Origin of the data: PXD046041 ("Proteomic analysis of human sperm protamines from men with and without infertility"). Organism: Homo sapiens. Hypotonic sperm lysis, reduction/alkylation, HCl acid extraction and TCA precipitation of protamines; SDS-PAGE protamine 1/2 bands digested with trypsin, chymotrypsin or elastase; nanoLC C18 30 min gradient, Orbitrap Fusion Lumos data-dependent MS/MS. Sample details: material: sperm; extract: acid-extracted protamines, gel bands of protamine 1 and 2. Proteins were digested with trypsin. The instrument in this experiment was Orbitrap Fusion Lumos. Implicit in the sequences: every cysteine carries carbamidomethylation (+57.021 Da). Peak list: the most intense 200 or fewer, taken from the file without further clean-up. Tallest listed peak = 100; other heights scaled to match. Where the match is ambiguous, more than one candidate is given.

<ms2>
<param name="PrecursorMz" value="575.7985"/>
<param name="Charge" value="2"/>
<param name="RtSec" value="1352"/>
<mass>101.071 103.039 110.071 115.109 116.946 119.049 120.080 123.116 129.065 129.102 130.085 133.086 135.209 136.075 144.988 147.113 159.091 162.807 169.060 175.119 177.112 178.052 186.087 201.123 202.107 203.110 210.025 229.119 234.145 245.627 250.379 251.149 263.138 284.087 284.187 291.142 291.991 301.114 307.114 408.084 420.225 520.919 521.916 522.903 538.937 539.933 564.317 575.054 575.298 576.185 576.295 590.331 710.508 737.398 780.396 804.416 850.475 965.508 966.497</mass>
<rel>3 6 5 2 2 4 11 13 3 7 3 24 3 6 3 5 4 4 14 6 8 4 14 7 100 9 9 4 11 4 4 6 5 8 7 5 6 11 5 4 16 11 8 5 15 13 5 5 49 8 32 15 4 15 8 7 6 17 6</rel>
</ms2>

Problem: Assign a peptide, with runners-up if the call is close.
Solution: GQDLFGIWSK
Match probability: 99%

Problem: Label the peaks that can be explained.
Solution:
101.071	immonium Q
120.080	immonium F
129.102	y(1)-H2O
130.085	y(1)-NH3
147.113	y(1)
159.091	immonium W
169.060	b(2)-NH3
186.087	b(2)
234.145	y(2)
284.087	b(3)-NH3
301.114	b(3)
420.225	y(3)
590.331	y(5)
737.398	y(6)
850.475	y(7)
965.508	y(8)